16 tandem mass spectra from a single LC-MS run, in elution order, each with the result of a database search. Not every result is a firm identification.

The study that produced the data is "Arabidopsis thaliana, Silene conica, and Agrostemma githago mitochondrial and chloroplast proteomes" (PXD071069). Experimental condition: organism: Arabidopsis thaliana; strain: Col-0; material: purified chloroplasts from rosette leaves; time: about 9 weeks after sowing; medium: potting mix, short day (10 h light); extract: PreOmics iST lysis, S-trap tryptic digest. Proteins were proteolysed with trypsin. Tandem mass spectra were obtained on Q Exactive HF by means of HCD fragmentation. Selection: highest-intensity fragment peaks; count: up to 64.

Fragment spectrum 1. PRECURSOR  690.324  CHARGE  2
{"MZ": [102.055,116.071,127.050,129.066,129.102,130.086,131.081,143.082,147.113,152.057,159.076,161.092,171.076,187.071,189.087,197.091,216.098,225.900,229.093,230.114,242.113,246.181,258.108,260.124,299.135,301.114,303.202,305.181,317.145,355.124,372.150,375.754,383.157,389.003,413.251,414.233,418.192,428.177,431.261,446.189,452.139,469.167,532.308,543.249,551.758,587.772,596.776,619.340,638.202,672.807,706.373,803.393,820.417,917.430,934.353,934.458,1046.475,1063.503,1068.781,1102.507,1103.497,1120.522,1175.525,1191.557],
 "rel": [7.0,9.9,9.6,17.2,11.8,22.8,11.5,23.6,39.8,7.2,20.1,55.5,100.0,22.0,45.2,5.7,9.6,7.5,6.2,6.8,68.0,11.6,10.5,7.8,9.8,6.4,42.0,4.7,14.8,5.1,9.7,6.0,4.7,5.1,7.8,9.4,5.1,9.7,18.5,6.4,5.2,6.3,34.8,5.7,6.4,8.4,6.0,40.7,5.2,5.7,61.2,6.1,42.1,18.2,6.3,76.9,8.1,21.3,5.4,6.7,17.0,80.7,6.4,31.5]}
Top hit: TSAGENNSSTQGVK
ID confidence: high
Could also be: none
Explained peaks: 102.055 imm(E) | 129.066 int(AG) | 129.102 y1-H2O | 130.086 y1-NH3 | 131.081 int(SA-CO) | 147.113 y1 | 159.076 int(SA) | 161.092 a2 | 171.076 b2-H2O | 187.071 int(GE) | 189.087 b2 | 216.098 int(SAG) | 229.093 int(NN) | 230.114 int(TQ) | 242.113 b3-H2O | 246.181 y2 | 258.108 int(AGE) | 260.124 b3 | 299.135 b4-H2O | 301.114 int(GEN) | 303.202 y3 | 317.145 b4 | 372.150 int(AGEN) | 413.251 y4-H2O | 414.233 y4-NH3 | 418.192 a5 | 428.177 b5-H2O | 431.261 y4 | 446.189 b5 | 532.308 y5 | 551.758 y11-H2O++ | 587.772 y12-NH3++ | 619.340 y6 | 706.373 y7 | 803.393 y8-NH3 | 820.417 y8 | 917.430 y9-NH3 | 934.458 y9 | 1046.475 y10-NH3 | 1063.503 y10 | 1102.507 y11-H2O | 1103.497 y11-NH3 | 1120.522 y11 | 1191.557 y12

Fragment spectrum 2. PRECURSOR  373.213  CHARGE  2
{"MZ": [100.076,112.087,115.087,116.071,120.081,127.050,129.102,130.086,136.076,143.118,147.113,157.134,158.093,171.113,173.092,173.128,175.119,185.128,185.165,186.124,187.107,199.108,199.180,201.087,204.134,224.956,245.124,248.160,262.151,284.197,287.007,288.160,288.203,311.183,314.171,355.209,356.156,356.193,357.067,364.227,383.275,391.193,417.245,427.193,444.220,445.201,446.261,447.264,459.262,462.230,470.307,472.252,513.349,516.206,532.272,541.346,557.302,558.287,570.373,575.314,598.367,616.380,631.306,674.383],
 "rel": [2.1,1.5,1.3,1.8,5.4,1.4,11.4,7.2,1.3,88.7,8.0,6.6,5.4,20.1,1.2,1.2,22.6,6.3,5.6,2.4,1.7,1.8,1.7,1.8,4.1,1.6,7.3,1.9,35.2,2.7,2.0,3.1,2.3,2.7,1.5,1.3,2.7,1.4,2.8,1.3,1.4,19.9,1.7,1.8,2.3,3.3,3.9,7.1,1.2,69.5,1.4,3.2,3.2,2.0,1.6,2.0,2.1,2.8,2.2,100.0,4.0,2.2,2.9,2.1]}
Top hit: AVIAESR
ID confidence: high
Could also be: none
Explained peaks: 112.087 imm(R-NH3) | 143.118 a2 | 157.134 int(IA-CO) | 158.093 y1-NH3 | 171.113 b2 | 173.092 int(AE-CO) | 175.119 y1 | 185.128 int(IA) | 201.087 int(AE) | 245.124 y2-NH3 | 262.151 y2 | 284.197 b3 | 288.160 y5++ | 314.171 int(IAE) | 391.193 y3 | 444.220 y4-H2O | 445.201 y4-NH3 | 462.230 y4 | 557.302 y5-H2O | 558.287 y5-NH3 | 575.314 y5 | 674.383 y6

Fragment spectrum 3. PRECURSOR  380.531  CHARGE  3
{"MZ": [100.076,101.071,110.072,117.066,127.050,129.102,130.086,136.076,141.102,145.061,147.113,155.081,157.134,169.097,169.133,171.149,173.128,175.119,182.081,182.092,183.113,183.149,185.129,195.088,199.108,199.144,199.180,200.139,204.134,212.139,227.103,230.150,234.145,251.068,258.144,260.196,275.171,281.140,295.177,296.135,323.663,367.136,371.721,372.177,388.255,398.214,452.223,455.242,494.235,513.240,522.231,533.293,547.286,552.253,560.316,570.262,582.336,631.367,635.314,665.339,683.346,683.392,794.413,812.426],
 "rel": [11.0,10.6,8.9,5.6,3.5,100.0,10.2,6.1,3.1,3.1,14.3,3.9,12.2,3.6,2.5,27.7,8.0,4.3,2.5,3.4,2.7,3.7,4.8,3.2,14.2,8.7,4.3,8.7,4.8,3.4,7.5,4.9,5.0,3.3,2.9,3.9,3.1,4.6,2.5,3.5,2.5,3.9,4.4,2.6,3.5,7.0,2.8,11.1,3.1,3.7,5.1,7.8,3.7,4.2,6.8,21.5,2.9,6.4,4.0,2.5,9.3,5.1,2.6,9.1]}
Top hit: GSQAILGDGHGK
ID confidence: high
Could also be: none
Explained peaks: 101.071 imm(Q) | 110.072 imm(H) | 117.066 a2 | 127.050 b2-H2O | 129.102 y1-H2O | 130.086 y1-NH3 | 145.061 b2 | 147.113 y1 | 204.134 y2 | 367.136 int(GDGH) | 398.214 y4 | 513.240 y5 | 552.253 y6-H2O | 570.262 y6 | 665.339 y7-H2O | 683.346 y7

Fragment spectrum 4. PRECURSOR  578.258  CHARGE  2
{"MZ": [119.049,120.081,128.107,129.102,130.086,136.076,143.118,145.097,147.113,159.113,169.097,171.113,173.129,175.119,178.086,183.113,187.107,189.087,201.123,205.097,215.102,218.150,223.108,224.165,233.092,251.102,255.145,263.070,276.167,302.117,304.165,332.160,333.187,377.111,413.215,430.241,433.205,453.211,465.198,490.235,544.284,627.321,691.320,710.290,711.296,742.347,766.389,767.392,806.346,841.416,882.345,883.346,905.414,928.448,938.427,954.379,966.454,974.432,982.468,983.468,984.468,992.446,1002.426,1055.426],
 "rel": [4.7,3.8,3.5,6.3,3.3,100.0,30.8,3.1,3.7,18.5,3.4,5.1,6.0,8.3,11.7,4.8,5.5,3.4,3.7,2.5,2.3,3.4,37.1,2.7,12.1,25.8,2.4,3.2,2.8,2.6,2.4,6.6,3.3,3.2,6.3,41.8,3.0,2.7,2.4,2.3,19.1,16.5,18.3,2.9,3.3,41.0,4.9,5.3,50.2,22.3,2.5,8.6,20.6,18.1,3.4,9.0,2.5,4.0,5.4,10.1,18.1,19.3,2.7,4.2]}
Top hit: YSVDM(+15.99)NPGTR
ID confidence: high
Could also be: none
Explained peaks: 136.076 imm(Y) | 159.113 int(SV-CO) | 169.097 int(SV-H2O) | 175.119 y1 | 187.107 int(SV) | 215.102 int(VD) | 223.108 a2 | 233.092 b2-H2O | 251.102 b2 | 263.070 int(DM(+15.99)) | 276.167 y2 | 332.160 b3-H2O | 333.187 y3 | 377.111 int(DM(+15.99)N) | 413.215 y4-NH3 | 430.241 y4 | 453.211 y8++ | 465.198 b4 | 544.284 y5 | 627.321 y6-CH4SO | 691.320 y6 | 742.347 y7-CH4SO | 806.346 y7 | 841.416 y8-CH4SO | 905.414 y8 | 928.448 y9-CH4SO | 974.432 y9-H2O | 992.446 y9

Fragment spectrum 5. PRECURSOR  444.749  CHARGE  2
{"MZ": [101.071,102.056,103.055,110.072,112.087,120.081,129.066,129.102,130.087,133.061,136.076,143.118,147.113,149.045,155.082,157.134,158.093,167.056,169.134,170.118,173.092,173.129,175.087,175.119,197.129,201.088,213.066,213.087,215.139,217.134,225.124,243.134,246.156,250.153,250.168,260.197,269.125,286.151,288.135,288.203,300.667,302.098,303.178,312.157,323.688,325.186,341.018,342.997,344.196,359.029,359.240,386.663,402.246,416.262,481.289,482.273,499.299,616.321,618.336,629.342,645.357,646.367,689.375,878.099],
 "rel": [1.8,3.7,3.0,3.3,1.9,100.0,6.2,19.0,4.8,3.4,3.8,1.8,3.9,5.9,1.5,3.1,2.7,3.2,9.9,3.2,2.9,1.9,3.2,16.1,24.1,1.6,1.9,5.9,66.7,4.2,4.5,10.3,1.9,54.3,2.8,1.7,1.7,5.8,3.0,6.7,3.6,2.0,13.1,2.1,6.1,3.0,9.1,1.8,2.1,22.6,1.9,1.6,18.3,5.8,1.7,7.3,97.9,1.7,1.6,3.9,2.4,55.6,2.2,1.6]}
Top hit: EIFPVQR
ID confidence: high
Could also be: none
Explained peaks: 101.071 imm(Q) | 102.056 a1 | 112.087 imm(R-NH3) | 120.081 imm(F) | 158.093 y1-NH3 | 169.134 int(PV-CO) | 175.119 y1 | 197.129 int(PV) | 215.139 a2 | 225.124 b2-H2O | 243.134 b2 | 250.153 y4++ | 286.151 y2-NH3 | 303.178 y2 | 323.688 y5++ | 325.186 int(PVQ) | 344.196 int(FPV) | 402.246 y3 | 481.289 y4-H2O | 482.273 y4-NH3 | 499.299 y4 | 629.342 y5-NH3 | 646.367 y5

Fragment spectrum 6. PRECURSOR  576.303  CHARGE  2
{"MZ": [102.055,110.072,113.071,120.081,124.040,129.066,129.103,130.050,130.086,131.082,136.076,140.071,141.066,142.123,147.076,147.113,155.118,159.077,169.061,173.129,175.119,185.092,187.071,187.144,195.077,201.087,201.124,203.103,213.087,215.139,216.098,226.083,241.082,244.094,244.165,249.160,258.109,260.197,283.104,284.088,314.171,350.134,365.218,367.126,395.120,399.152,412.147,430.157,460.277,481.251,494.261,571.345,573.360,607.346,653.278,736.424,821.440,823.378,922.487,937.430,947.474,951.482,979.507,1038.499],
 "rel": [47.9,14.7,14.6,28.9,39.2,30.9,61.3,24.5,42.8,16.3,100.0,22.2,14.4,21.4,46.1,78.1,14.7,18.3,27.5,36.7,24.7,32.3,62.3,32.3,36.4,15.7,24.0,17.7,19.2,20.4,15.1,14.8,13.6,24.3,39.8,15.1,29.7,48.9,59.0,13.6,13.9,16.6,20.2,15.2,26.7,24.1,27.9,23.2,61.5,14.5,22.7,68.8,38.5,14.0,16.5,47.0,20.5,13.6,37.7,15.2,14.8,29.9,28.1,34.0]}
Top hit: LSSEQLEFAK
ID confidence: high
Could also be: none
Explained peaks: 102.055 imm(E) | 120.081 imm(F) | 129.103 y1-H2O | 130.086 y1-NH3 | 147.113 y1 | 173.129 a2 | 201.124 b2 | 365.218 y3 | 494.261 y4 | 607.346 y5 | 951.482 y8

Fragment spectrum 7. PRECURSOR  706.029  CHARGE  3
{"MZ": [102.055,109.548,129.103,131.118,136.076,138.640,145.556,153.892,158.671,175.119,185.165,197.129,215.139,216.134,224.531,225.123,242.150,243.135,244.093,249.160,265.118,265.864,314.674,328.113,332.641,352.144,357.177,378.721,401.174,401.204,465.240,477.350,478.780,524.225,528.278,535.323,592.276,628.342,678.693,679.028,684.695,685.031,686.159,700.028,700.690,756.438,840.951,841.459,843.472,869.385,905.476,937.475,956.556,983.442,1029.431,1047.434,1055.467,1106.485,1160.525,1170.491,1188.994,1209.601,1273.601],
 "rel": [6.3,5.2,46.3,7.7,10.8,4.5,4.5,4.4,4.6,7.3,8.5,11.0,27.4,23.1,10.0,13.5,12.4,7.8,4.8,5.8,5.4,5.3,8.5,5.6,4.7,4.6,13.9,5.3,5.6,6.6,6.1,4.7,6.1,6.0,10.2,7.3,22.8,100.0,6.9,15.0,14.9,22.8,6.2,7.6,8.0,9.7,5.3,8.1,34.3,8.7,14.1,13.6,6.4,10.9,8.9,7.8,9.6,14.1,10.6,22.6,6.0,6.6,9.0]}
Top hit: EIEM(+15.99)QREDLLSKPENIR
ID confidence: fairly high
Could also be: none
Explained peaks: 102.055 a1 | 175.119 y1 | 215.139 a2 | 216.134 int(SK) | 225.123 b2-H2O | 243.135 b2 | 244.093 int(EN) | 314.674 y5++ | 378.721 y6++ | 478.780 y8++ | 524.225 b8++ | 535.323 y9++ | 628.342 y5 | 684.695 p-CH4SO+++ | 685.031 p-CH4SO+++ M+1 | 700.028 p-H2O+++ | 756.438 y6 | 843.472 y7 | 905.476 y15-CH4SO++ | 937.475 y15++ | 956.556 y8 | 983.442 b8-CH4SO | 1029.431 b8-H2O | 1047.434 b8 | 1160.525 b9 | 1273.601 b10
Apparently also in the isolation window: LQDWYNPGSM(+15.99)GK/2 at m/z 706.32, with 242.150 b2 | 357.177 b3 | 592.276 y6 | 869.385 y8 | 1055.467 y9 | 1170.491 y10

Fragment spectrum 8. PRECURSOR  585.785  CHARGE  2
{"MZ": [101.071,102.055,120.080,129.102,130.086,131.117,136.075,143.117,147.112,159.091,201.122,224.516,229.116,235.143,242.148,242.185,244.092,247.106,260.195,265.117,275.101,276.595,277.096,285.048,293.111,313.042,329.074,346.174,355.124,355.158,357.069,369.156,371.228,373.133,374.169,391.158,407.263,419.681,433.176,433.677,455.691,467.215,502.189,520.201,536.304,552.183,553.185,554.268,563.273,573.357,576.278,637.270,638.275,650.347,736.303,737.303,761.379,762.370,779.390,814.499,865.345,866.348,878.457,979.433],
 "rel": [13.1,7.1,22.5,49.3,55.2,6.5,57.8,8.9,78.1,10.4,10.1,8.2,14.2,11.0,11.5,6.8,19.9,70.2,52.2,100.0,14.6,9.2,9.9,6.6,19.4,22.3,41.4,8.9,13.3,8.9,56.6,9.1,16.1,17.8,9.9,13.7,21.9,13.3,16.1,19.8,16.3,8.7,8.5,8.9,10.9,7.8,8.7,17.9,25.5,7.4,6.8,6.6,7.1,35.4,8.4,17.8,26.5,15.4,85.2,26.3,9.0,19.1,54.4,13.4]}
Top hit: EYVENEFLK
ID confidence: high
Could also be: none
Explained peaks: 102.055 a1 | 120.080 imm(F) | 129.102 y1-H2O | 130.086 y1-NH3 | 136.075 imm(Y) | 147.112 y1 | 201.122 int(VE-CO) | 229.116 int(VE) | 242.185 y2-H2O | 244.092 int(EN) | 260.195 y2 | 265.117 a2 | 275.101 b2-H2O | 293.111 b2 | 355.124 int(ENE-H2O) | 373.133 int(ENE) | 374.169 b3-H2O | 391.158 int(NEF) | 407.263 y3 | 520.201 int(ENEF) | 536.304 y4 | 650.347 y5 | 761.379 y6-H2O | 762.370 y6-NH3 | 779.390 y6 | 878.457 y7

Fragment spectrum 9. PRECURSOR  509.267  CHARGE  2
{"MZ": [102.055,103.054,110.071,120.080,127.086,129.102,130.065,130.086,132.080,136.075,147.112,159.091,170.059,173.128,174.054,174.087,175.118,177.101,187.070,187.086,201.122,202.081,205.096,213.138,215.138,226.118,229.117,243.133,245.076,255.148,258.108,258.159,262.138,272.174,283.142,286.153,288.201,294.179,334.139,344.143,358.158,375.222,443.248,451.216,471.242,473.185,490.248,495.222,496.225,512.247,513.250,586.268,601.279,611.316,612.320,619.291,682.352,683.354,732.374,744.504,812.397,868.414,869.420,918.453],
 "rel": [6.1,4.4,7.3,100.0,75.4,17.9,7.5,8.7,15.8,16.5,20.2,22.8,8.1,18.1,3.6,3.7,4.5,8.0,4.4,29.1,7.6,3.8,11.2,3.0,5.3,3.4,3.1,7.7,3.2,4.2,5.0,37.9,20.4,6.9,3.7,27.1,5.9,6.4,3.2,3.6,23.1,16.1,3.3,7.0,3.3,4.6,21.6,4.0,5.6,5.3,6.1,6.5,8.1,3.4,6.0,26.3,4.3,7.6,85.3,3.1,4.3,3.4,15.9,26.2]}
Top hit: VWLEDLDK
ID confidence: high
Could also be: none
Explained peaks: 102.055 imm(E) | 129.102 y1-H2O | 130.086 y1-NH3 | 147.112 y1 | 159.091 imm(W) | 258.159 a2 | 262.138 y2 | 286.153 b2 | 344.143 int(DLD) | 358.158 int(LED) | 375.222 y3 | 451.216 y7-NH3++ | 471.242 int(LEDL) | 473.185 int(EDLD) | 490.248 y4 | 601.279 y5-H2O | 619.291 y5 | 732.374 y6 | 918.453 y7

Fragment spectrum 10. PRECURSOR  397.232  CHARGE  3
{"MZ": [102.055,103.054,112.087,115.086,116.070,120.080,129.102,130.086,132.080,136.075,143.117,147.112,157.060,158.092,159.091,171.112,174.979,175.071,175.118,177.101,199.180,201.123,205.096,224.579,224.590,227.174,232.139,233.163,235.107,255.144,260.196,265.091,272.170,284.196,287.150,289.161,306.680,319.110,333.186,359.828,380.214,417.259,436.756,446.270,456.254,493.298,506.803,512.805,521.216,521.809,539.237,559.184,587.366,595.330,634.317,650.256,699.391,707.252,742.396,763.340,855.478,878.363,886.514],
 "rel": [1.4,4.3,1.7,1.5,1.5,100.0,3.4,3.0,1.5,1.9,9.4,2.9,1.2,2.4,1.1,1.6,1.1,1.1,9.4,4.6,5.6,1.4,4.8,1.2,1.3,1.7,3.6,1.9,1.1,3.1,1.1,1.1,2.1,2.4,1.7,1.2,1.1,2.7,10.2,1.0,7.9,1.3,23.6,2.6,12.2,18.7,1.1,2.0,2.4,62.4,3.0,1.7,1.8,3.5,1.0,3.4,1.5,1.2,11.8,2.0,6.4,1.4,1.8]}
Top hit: FGIIFRPSPR
ID confidence: high
Could also be: none
Explained peaks: 112.087 imm(R-NH3) | 120.080 imm(F) | 143.117 int(GI-CO) | 158.092 y1-NH3 | 171.112 int(GI) | 175.118 y1 | 177.101 a2 | 199.180 int(II-CO) | 205.096 b2 | 227.174 int(II) | 255.144 y2-NH3 | 272.170 y2 | 284.196 int(GII) | 306.680 y5++ | 380.214 y6++ | 417.259 int(IFR) | 436.756 y7++ | 456.254 y4 | 493.298 y8++ | 512.805 y9-H2O++ | 521.809 y9++ | 595.330 y5-NH3 | 742.396 y6-NH3 | 855.478 y7-NH3

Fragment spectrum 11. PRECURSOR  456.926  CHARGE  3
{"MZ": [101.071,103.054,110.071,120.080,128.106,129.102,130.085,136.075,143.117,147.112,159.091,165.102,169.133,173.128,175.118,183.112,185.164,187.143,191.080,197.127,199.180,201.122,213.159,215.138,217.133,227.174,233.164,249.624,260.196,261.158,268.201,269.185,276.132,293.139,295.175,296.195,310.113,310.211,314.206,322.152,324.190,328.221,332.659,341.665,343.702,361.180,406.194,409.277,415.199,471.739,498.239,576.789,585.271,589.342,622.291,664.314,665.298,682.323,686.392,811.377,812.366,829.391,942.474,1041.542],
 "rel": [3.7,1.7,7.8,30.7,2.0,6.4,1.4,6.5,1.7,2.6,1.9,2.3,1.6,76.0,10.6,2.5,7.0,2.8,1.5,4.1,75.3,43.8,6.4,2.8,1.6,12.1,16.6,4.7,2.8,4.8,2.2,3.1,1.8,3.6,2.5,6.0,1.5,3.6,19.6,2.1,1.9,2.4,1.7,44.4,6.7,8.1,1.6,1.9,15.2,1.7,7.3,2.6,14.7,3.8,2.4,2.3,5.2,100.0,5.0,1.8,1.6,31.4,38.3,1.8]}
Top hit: LITVLFPSHGER
ID confidence: high
Could also be: none
Explained peaks: 110.071 imm(H) | 120.080 imm(F) | 173.128 int(TV-CO) | 175.118 y1 | 183.112 int(TV-H2O) | 185.164 int(VL-CO) | 187.143 int(IT-CO) | 197.127 int(IT-H2O) | 199.180 a2 | 201.122 int(TV) | 213.159 int(VL) | 215.138 int(IT) | 227.174 b2 | 233.164 int(LF-CO) | 249.624 y4++ | 261.158 int(LF) | 293.139 y5++ | 296.195 int(ITV-H2O) | 310.211 b3-H2O | 314.206 int(ITV) | 322.152 int(PSH) | 328.221 b3 | 332.659 y6-H2O++ | 341.665 y6++ | 361.180 y3 | 406.194 y7-H2O++ | 409.277 b4-H2O | 415.199 y7++ | 471.739 y8++ | 498.239 y4 | 585.271 y5 | 664.314 y6-H2O | 665.298 y6-NH3 | 682.323 y6 | 811.377 y7-H2O | 812.366 y7-NH3 | 829.391 y7 | 942.474 y8 | 1041.542 y9

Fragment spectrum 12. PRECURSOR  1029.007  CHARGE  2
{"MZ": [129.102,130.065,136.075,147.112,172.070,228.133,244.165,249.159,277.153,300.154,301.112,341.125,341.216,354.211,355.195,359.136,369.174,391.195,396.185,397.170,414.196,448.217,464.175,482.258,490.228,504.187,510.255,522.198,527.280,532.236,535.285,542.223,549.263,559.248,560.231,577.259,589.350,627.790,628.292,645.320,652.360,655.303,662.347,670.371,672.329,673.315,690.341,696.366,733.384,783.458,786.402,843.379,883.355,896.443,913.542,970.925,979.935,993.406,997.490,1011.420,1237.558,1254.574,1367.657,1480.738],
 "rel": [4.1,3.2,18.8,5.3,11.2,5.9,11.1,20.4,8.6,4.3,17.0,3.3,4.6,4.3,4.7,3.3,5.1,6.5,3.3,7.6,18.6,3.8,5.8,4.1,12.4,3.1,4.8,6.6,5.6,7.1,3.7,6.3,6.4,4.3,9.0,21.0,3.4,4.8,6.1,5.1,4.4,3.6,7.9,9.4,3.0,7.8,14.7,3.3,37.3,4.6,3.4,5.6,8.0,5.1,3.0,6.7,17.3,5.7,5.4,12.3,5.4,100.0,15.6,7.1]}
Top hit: YINGEIIPC(+57.02)TYPTYQPK
ID confidence: high
Could also be: none
Explained peaks: 129.102 y1-H2O | 136.075 imm(Y) | 147.112 y1 | 172.070 int(NG) | 228.133 int(IN) | 244.165 y2 | 249.159 a2 | 277.153 b2 | 300.154 int(GEI) | 301.112 int(NGE) | 341.125 int(PC(+57.02)T-H2O) | 354.211 y3-H2O | 355.195 y3-NH3 | 359.136 int(PC(+57.02)T) | 391.195 b3 | 414.196 int(INGE) | 448.217 b4 | 490.228 int(PTYQ) | 522.198 int(PC(+57.02)TY) | 535.285 y4 | 549.263 a5 | 559.248 b5-H2O | 560.231 b5-NH3 | 577.259 b5 | 627.790 y10++ | 628.292 y10++ M+1 | 662.347 a6 | 672.329 b6-H2O | 673.315 b6-NH3 | 690.341 b6 | 733.384 y6 | 786.402 b7-NH3 | 896.443 y7 | 997.490 y8 | 1237.558 y10-NH3 | 1254.574 y10 | 1367.657 y11 | 1480.738 y12

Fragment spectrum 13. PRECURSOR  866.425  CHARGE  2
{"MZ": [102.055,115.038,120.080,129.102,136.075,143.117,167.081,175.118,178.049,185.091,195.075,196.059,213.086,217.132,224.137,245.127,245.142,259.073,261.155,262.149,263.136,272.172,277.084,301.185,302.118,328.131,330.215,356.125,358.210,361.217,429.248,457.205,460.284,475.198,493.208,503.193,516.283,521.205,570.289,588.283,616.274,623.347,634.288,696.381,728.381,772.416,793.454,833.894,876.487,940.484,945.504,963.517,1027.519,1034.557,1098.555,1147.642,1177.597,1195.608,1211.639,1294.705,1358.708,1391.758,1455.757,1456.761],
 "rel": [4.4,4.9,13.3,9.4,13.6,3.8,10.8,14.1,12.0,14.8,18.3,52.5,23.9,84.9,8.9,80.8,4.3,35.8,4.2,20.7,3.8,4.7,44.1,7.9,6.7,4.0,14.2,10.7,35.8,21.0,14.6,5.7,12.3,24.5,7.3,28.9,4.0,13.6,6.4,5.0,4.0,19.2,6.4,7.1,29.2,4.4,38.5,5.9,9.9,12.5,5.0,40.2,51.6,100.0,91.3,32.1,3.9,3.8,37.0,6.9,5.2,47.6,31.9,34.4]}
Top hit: EM(+15.99)PFIASM(+15.99)GIYVVSR
ID confidence: high
Could also be: none
Explained peaks: 102.055 a1 | 120.080 imm(F) | 136.075 imm(Y) | 175.118 y1 | 213.086 b2-CH4SO | 217.132 int(PF-CO) | 245.127 int(PF) | 259.073 b2-H2O | 262.149 y2 | 263.136 int(YV) | 277.084 b2 | 356.125 b3-H2O | 358.210 int(PFI) | 361.217 y3 | 429.248 int(PFIA) | 457.205 b4-CH4SO | 460.284 y4 | 493.208 a4 | 503.193 b4-H2O | 521.205 b4 | 570.289 b5-CH4SO | 616.274 b5-H2O | 623.347 y5 | 634.288 b5 | 696.381 y13-CH4SO++ | 728.381 y13++ | 793.454 y7 | 876.487 y8-CH4SO | 940.484 y8 | 963.517 y9-CH4SO | 1027.519 y9 | 1034.557 y10-CH4SO | 1098.555 y10 | 1147.642 y11-CH4SO | 1211.639 y11 | 1294.705 y12-CH4SO | 1358.708 y12 | 1391.758 y13-CH4SO | 1455.757 y13 | 1456.761 y13 M+1

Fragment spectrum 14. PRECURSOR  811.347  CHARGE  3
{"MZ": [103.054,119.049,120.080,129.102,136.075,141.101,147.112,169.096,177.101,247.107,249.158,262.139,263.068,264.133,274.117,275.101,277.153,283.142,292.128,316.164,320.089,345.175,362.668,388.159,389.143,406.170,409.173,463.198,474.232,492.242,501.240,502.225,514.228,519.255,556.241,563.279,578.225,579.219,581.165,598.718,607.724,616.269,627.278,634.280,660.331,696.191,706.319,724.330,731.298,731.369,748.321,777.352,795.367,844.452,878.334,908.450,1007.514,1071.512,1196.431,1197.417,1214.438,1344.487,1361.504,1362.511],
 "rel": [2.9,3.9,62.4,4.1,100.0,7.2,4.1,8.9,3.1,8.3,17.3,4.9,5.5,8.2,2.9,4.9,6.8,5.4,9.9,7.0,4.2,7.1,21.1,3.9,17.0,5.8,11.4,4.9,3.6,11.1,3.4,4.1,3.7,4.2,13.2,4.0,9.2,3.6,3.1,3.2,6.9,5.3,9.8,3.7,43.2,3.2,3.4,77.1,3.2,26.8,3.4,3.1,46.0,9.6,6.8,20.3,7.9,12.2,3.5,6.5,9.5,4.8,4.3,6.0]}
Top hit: RC(+57.02)M(+15.99)IFDC(+57.02)QMHEKYEPESR
ID confidence: low
Could also be: none
Explained peaks: 120.080 imm(F) | 136.075 imm(Y) | 362.668 b5++ | 519.255 y8++ | 660.331 b5-CH4SO | 706.319 b5-H2O | 724.330 b5 | 908.450 y7

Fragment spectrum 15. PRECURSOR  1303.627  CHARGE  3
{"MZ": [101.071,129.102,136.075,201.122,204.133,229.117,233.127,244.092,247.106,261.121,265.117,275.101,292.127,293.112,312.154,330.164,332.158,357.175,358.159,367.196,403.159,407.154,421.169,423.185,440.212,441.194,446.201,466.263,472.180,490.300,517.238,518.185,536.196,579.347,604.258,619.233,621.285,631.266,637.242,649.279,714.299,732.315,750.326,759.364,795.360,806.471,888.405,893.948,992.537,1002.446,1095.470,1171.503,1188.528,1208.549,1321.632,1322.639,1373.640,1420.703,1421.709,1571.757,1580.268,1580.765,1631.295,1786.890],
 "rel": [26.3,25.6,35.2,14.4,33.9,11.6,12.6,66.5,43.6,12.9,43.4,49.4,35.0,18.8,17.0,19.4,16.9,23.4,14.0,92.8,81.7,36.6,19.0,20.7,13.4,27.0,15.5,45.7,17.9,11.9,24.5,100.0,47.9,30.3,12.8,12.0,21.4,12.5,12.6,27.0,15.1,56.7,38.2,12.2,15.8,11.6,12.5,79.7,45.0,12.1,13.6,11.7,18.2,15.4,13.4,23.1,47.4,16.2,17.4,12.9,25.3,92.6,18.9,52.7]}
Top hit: EYQDLTPYANALEENWGKPPGNLNSDGENLLVYGK
ID confidence: fairly high
Could also be: none
Explained peaks: 101.071 imm(Q) | 129.102 y1-H2O | 136.075 imm(Y) | 201.122 int(DL-CO) | 204.133 y2 | 229.117 int(DL) | 233.127 int(PY-CO) | 244.092 int(QD) | 261.121 int(PY) | 265.117 a2 | 275.101 b2-H2O | 292.127 int(YQ) | 293.112 b2 | 312.154 int(DLT-H2O) | 330.164 int(DLT) | 332.158 int(PYA) | 357.175 int(QDL) | 367.196 y3 | 403.159 b3-H2O | 407.154 int(YQD) | 421.169 b3 | 446.201 int(PYAN) | 466.263 y4 | 517.238 int(PYANA) | 518.185 b4-H2O | 536.196 b4 | 579.347 y5 | 621.285 a5 | 631.266 b5-H2O | 649.279 b5 | 732.315 b6-H2O | 750.326 b6 | 806.471 y7 | 893.948 y17++ | 992.537 y9 | 1421.709 y13 | 1571.757 y29-NH3++ | 1580.268 y29++ | 1580.765 y29++ M+1 | 1786.890 y17

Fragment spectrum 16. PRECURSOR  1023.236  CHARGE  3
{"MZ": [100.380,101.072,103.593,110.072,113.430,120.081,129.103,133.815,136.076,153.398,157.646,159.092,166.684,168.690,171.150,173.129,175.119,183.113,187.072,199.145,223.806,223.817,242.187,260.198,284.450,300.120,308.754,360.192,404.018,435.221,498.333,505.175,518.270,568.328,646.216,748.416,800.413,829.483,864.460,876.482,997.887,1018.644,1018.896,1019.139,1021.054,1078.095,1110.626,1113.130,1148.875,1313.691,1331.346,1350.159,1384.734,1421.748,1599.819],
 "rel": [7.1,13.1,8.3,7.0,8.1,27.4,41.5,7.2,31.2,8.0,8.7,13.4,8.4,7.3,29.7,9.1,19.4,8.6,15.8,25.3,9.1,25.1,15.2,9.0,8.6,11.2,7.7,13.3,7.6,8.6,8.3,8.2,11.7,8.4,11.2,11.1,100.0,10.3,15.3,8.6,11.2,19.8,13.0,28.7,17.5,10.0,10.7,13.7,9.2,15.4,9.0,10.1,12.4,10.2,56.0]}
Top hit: VVMATDLLALTVLKPPGEFGADIVVGSAQR
ID confidence: fairly high
Could also be: none
Explained peaks: 101.072 imm(Q) | 120.081 imm(F) | 171.150 a2 | 175.119 y1 | 199.145 b2 | 518.270 y5 | 800.413 y16++ | 864.460 y17++ | 1021.054 y20++ | 1110.626 b11-H2O | 1113.130 y22++ | 1599.819 y16